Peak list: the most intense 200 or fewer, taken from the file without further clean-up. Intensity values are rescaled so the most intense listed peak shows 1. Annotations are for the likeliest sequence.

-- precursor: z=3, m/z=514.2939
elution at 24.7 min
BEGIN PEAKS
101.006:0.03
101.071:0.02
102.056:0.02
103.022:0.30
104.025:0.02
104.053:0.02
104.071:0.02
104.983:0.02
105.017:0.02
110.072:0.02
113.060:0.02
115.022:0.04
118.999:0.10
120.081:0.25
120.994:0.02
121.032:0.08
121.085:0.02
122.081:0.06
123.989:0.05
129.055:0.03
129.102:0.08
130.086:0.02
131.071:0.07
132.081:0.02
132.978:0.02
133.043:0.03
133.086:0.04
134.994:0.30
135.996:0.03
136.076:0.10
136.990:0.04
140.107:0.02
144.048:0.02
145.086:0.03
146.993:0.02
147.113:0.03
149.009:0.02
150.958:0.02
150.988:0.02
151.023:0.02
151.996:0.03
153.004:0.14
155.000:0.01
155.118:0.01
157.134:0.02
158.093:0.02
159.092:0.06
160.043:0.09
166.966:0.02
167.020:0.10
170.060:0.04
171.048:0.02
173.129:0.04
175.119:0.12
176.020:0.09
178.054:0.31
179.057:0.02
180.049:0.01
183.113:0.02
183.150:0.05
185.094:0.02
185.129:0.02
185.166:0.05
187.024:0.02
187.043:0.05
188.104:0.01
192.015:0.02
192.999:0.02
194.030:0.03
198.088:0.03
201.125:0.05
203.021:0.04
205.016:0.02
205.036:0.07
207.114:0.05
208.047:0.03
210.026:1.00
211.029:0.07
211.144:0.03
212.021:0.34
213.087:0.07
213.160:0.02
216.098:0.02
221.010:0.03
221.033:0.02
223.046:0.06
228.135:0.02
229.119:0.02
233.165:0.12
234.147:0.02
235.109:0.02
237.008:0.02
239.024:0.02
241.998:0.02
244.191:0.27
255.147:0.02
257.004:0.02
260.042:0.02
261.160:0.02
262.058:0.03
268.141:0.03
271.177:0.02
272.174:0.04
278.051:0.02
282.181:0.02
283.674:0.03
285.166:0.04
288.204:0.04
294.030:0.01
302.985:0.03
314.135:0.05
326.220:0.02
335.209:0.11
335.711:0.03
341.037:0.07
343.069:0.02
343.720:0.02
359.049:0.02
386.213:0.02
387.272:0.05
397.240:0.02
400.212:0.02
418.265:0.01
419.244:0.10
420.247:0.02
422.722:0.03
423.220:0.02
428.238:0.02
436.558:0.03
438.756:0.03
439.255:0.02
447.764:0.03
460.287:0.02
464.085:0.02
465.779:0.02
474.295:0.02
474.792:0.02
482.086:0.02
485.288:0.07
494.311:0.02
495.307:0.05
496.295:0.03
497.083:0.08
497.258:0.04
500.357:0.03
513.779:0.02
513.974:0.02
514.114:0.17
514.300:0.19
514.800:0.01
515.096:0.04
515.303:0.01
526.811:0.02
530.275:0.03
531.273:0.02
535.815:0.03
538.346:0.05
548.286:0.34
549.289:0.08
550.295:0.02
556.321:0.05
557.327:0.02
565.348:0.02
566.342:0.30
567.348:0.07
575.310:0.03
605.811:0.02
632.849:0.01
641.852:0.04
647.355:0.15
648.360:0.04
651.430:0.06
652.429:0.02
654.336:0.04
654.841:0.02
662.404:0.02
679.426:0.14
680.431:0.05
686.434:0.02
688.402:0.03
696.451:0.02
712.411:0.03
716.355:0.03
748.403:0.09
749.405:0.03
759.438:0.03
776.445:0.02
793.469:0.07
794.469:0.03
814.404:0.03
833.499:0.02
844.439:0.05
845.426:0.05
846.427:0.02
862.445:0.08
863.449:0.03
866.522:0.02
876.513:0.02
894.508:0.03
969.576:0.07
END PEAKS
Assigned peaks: y1 +R = 175.12, y2 +L = 288.20, y3 +M = 419.24, y4 +E = 548.29, y5 +V = 647.36, y6 +T = 748.40, y7 +N = 862.45, b2 +QR = 285.17, b4 +PL = 495.31, b5 +A = 566.34, b5++ = 283.67, b6 +L = 679.43, b7 +N = 793.47, b7++ = 397.24, b8++ +T = 447.76, y1-NH3 = 158.09, y2-NH3 = 271.18, y4-H2O = 530.28, y7-H2O = 844.44, y7-NH3 = 845.43, y7-H2O++ = 422.72, b2-NH3 = 268.14, b6-NH3 = 662.40, b7-NH3 = 776.45, b8-H2O = 876.51, b8-H2O++ = 438.76, a1 = 101.07, a5 = 538.35, a6 = 651.43, internal-PLA = 282.18, imm. E = 102.06, imm. M = 104.05, y3 M+1 = 420.25, y7-H2O++ M+1 = 423.22, b8-H2O++ M+1 = 439.26, y4-H2O M+1 = 531.27, y4 M+1 = 549.29, y4 M+2 = 550.30, b5 M+1 = 567.35, y5 M+1 = 648.36, a6 M+1 = 652.43, b6 M+1 = 680.43, y6 M+1 = 749.41, b7 M+1 = 794.47, y7-NH3 M+1 = 846.43, y7 M+1 = 863.45
Call: QRPLALNTVEMLR (confident)
Modified residues: none | Molecular formula: C66H117N21O19S | Precursor error: +2.8 ppm | Share of listed intensity explained: 24% | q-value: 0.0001 | Protein: DNA topoisomerase 3-beta-1 (TOP3B, O95985) | Order not fixed by the main ion series: Q1-R2, P3-L4

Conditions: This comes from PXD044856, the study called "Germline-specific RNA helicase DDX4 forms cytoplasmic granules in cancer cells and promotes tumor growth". The sample derives from Homo sapiens. The enzyme used for digestion was trypsin. Acquisition details: instrument LTQ Orbitrap Elite, fragmentation HCD.